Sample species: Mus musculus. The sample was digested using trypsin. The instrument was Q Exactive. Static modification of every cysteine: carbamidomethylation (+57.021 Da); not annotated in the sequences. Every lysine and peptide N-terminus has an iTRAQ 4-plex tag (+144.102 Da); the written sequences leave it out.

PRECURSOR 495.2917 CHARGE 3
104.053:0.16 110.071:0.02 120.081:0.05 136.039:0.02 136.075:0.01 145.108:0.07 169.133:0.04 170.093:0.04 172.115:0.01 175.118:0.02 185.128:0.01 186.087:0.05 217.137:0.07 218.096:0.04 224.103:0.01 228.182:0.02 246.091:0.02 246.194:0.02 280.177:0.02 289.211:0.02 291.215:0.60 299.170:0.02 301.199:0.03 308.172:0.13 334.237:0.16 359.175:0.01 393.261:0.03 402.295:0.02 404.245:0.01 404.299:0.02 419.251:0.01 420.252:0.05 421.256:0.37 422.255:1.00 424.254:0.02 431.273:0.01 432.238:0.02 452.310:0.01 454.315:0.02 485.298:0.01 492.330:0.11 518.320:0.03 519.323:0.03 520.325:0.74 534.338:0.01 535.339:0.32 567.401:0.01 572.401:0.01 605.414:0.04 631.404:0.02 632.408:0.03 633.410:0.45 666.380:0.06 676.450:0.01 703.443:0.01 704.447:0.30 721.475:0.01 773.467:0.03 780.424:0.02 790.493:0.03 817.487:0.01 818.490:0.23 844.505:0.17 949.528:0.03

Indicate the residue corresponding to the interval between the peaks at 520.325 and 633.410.
Gap: 113.085 | Match: leucine or isoleucine (L/I) | Residue mass: 113.084

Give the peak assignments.
mz,ion
422.26,y2
520.33,b3
291.22,y1
633.41,b4
421.26,b2
535.34,y3
704.45,b5
818.49,b6
104.05,Imm-M
308.17,b1
492.33,a3
145.11,cleaved tag
666.38,y4
186.09,int AN
605.41,a4
218.10,int NM-CO
790.49,a6
393.26,a2
949.53,b7
780.42,y5
299.17,int LAN
246.09,int NM
280.18,a1
136.08,Imm-Y
404.25,y2-H2O
676.45,a5
185.13,int LA
359.18,int NML

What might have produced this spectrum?
1. YLVLANMLMK [firm]

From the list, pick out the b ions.
b1, b2, b3, b4, b5, b6 and b7.